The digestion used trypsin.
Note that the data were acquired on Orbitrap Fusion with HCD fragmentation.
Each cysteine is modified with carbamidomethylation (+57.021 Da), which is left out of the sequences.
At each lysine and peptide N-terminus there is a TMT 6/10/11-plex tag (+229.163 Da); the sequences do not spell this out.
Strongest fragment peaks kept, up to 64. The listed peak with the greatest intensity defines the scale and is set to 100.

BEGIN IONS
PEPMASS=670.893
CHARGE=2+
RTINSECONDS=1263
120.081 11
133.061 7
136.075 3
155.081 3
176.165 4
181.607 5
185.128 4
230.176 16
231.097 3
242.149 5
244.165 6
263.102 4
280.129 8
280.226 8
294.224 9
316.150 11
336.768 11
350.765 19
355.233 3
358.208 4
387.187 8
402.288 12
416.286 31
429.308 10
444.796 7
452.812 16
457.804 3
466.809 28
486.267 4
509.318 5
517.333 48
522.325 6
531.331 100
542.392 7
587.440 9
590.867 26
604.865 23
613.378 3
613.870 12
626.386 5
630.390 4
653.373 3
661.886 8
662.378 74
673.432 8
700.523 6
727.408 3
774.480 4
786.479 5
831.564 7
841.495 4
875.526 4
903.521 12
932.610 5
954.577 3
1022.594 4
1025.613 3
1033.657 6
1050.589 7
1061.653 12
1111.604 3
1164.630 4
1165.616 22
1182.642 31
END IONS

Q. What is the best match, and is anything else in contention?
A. KLMTEFN - near certain

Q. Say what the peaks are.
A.
531.331,b5 2+
662.378,precursor-NH3 2+
466.809,b4 2+
604.865,b6 2+
1061.653,b5
120.081,F immonium
587.440,b1
661.886,precursor-H2O 2+
280.129,y2
133.061,y1
831.564,b3
522.325,b5-H2O 2+
700.523,b2
1033.657,a5
932.610,b4
263.102,y2-NH3
457.804,b4-H2O 2+

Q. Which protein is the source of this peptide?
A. Large ribosomal subunit protein uL5 (rplE, P62401), residues 15 to 21.

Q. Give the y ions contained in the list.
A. y1 and y2.

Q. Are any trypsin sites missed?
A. Yes, 1; the enzyme did not cut after K1.